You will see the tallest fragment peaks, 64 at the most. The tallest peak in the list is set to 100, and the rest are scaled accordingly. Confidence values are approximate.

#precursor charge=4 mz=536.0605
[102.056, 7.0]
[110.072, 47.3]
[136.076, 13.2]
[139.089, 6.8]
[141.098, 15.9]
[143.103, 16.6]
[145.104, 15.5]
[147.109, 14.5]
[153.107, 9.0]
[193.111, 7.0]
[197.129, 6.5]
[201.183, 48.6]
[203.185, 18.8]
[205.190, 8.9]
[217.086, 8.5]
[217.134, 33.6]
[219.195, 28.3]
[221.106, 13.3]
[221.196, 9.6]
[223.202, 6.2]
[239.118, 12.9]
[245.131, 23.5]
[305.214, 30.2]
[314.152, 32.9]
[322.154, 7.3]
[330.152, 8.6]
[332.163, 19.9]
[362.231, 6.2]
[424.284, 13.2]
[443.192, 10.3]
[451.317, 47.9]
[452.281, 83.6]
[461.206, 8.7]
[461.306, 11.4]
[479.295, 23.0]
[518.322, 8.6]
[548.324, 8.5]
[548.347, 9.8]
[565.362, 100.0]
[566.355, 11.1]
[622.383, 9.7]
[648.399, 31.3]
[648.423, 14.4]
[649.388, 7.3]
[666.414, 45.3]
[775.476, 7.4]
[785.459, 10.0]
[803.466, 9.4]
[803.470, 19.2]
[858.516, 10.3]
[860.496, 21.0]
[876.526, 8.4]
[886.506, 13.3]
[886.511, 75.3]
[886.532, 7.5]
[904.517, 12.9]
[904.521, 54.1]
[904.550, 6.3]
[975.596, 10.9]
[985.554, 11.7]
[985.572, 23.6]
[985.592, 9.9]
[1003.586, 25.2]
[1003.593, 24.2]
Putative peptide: (itraq8)-FITHTVSFPEINK(itraq8)
Confidence: 0.70
Not ruled out: (itraq8)-FITHTVPFSEINK(itraq8) [0.15]
Another sequence also explains some of the peaks.
Measured neutral mass: 2140.213 Da
Annotation for the leading candidate:
102.056 imm E
110.072 imm H
305.214 intact tag
314.152 int. SFP-H2O
332.163 int. SFP
424.284 a1
451.317 y1
452.281 b1
461.206 int. SFPE
565.362 b2
648.399 b3-H2O
666.414 b3
775.476 a4
785.459 b4-H2O
803.470 b4
876.526 a5
886.511 b5-H2O
886.532 y5-H2O
904.521 b5
904.550 y5
975.596 a6
985.572 b6-H2O
1003.586 b6

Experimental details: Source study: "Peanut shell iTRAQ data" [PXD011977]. Species: Arachis hypogaea. Sample conditions: run type: fraction series; material: shell; extract: high-pH reversed-phase peptide fraction; itraq channels: mixed treatment conditions. Digestion: trypsin. Acquired on TripleTOF 5600.